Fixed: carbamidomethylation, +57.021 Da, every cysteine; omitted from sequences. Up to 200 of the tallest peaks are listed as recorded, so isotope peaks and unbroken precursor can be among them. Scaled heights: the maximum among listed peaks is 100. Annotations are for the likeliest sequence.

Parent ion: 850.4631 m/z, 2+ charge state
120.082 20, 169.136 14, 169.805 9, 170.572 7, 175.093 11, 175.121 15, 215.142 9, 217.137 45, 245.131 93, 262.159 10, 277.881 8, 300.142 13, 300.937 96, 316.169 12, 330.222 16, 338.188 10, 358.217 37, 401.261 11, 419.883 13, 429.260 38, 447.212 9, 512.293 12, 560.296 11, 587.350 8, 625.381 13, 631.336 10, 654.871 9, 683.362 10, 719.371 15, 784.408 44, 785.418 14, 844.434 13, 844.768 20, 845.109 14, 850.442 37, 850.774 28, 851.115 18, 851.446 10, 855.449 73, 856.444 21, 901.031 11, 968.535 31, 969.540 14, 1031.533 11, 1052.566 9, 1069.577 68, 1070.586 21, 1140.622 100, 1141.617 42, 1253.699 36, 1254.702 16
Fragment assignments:
  175.121 y1 +R
  683.362 y5
  784.408 y6 +T
  855.449 y7 +A
  968.535 y8 +L
  1069.577 y9 +T
  1140.622 y10 +A
  1253.699 y11 +I
  300.142 b3 +MAP
  447.212 b4 +F
  560.296 b5 +I
  631.336 b6 +A
  1052.566 y9-NH3
  175.093 a2
  215.142 internal TL
  217.137 internal PF-CO
  245.131 internal PF
  316.169 internal APF
  358.217 internal PFI
  120.082 imm F
  785.418 y6 iso1
  969.540 y8 iso1
  1070.586 y9 iso1
  1141.617 y10 iso1
  1254.702 y11 iso1
Best hit: MAPFIATLATM[+15.9949]TIFR
Match probability: 55%
Lower-ranked matches: MAPFIATLATMTIYR (35%)
The fragments do not clearly separate these candidates.

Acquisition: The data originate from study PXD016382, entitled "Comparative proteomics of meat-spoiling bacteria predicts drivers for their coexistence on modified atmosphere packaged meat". Conditions of this sample: material: bacterial cells; medium: meat simulation medium; time: exponential growth phase. The protein sample was treated with trypsin for digestion. Tandem mass spectra were obtained on Q Exactive HF-X by means of HCD fragmentation.